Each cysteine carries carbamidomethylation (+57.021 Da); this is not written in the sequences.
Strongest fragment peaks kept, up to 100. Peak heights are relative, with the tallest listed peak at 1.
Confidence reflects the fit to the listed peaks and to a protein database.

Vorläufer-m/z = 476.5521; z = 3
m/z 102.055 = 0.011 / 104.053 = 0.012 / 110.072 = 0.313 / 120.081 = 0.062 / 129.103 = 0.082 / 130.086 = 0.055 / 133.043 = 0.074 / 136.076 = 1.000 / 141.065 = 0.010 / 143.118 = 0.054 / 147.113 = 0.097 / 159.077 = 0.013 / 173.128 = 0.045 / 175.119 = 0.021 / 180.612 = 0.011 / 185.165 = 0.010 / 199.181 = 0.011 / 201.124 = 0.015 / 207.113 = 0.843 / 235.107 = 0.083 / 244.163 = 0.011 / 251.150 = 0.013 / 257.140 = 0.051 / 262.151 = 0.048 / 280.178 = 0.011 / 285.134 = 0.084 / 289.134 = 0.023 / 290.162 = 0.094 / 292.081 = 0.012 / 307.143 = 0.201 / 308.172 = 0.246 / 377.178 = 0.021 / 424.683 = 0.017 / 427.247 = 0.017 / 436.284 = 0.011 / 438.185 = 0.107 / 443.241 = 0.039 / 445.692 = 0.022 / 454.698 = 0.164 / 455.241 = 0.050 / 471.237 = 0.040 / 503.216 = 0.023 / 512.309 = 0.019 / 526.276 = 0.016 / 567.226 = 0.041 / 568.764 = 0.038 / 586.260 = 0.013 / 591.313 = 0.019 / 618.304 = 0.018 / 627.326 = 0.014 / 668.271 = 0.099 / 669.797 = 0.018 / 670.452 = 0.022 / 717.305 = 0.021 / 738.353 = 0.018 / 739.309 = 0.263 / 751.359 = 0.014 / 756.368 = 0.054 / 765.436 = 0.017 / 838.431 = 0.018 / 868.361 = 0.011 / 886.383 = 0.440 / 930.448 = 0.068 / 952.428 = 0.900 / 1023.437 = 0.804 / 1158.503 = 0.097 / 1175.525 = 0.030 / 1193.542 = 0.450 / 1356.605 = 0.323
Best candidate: AYGIHFATEMCK (confidence 0.99)
Modified residues: only the fixed ones
Monoisotopic mass: 1426.6373 Da
Matched intensity: 75%
Backbone bonds with an ion: 11 of 11
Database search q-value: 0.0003
Order taken from the database: none
Fragment assignments: 147.113 is y1 +K, 307.143 is y2 +C, 438.185 is y3 +M, 567.226 is y4 +E, 668.271 is y5 +T, 739.309 is y6 +A, 886.383 is y7 +F, 1023.437 is y8 +H, 568.764 is y9^2+ +I, 1193.542 is y10 +G, 1356.605 is y11 +Y, 235.107 is b2 +AY, 129.103 is y1-H2O, 130.086 is y1-NH3, 289.134 is y2-H2O, 868.361 is y7-H2O, 503.216 is y8-H2O^2+, 1175.525 is y10-H2O, 669.797 is y11-H2O^2+, 207.113 is a2, 251.150 is IH internal, 257.140 is HF-CO internal, 285.134 is HF internal, 308.172 is GIH internal, 455.241 is GIHF internal, 471.237 is YGIH internal, 102.055 is Imm-E, 104.053 is Imm-M, 110.072 is Imm-H, 120.081 is Imm-F, 133.043 is Imm-C(cam), 136.076 is Imm-Y

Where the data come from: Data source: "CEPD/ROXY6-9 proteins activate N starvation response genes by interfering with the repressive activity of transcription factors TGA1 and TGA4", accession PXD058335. Organism: Arabidopsis thaliana. The digestion used trypsin. What were the spectra measured on? Q Exactive HF. Where isotope peaks gave a fragment's charge, it was converted to its singly charged m/z.